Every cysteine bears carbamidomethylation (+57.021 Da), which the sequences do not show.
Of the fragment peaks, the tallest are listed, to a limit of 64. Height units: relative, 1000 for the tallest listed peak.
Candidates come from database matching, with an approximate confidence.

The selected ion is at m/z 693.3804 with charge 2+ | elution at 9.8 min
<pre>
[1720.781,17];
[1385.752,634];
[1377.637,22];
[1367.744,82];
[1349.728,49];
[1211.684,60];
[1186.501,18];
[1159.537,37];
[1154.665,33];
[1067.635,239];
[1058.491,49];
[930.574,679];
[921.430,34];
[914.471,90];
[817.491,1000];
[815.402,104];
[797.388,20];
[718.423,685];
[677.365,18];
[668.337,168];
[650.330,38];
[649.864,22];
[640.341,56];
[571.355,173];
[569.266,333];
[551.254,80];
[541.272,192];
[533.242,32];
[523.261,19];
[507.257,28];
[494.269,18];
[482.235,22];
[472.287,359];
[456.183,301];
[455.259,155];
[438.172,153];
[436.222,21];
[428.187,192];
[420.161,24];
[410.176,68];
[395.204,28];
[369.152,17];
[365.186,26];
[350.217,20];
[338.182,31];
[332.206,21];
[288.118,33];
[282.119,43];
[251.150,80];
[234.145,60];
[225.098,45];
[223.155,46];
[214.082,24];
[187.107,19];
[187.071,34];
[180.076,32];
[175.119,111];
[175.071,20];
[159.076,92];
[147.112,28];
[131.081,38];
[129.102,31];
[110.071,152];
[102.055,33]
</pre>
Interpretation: SSGSHLVFVPSLR
Est. probability: 0.99
Molecular formula: C62H100N18O18 | Precursor mass error: -0.0 ppm | Share of listed intensity explained: 86% | Bonds covered: 10 of 12 | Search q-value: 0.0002 | Neutral mass: 1384.746 Da | Stretches of unproven order: P10-L12
Annotation:
<pre>
[1720.781,17] [?];
[1385.752,634] [parent];
[1377.637,22] [?];
[1367.744,82] [?];
[1349.728,49] [?];
[1211.684,60] [y11];
[1186.501,18] [?];
[1159.537,37] [?];
[1154.665,33] [y10];
[1067.635,239] [y9];
[1058.491,49] [?];
[930.574,679] [y8];
[921.430,34] [?];
[914.471,90] [b9];
[817.491,1000] [y7];
[815.402,104] [b8];
[797.388,20] [b8-H2O];
[718.423,685] [y6];
[677.365,18] [?];
[668.337,168] [b7];
[650.330,38] [b7-H2O];
[649.864,22] [y12(2+)];
[640.341,56] [a7];
[571.355,173] [y5];
[569.266,333] [b6];
[551.254,80] [b6-H2O];
[541.272,192] [a6];
[533.242,32] [?];
[523.261,19] [?];
[507.257,28] [?];
[494.269,18] [?];
[482.235,22] [?];
[472.287,359] [y4];
[456.183,301] [b5];
[455.259,155] [y4-NH3];
[438.172,153] [b5-H2O];
[436.222,21] [?];
[428.187,192] [a5];
[420.161,24] [?];
[410.176,68] [?];
[395.204,28] [int GSHL];
[369.152,17] [int SGSH];
[365.186,26] [?];
[350.217,20] [int HLV];
[338.182,31] [int SHL];
[332.206,21] [?];
[288.118,33] [?];
[282.119,43] [int GSH];
[251.150,80] [int HL];
[234.145,60] [?];
[225.098,45] [int SH];
[223.155,46] [int HL-CO];
[214.082,24] [b3-H2O];
[187.107,19] [?];
[187.071,34] [?];
[180.076,32] [?];
[175.119,111] [y1];
[175.071,20] [b2];
[159.076,92] [?];
[147.112,28] [?];
[131.081,38] [?];
[129.102,31] [?];
[110.071,152] [imm(H)];
[102.055,33] [?]
</pre>

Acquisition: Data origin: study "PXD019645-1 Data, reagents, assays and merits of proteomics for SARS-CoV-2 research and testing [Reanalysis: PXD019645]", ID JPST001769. Protease for the digest: trypsin. The instrument used was Orbitrap Fusion Lumos.